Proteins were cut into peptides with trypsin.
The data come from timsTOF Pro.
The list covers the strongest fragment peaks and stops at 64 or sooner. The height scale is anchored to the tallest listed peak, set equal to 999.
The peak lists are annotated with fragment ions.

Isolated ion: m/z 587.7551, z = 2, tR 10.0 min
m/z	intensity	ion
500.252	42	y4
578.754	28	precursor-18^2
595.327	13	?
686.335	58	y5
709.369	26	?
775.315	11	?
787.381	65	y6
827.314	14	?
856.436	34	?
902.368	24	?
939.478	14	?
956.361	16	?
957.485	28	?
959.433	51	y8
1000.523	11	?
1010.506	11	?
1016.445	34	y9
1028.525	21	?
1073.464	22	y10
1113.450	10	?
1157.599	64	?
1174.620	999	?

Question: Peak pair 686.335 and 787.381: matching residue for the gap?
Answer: The two peaks differ by 101.046; this matches threonine (T), residue mass 101.048.

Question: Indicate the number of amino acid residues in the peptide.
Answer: 11 amino acid residues.

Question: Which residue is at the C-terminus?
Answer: Residue: arginine (R).

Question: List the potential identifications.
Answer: TGGGDTWNNPR, very strong, 99%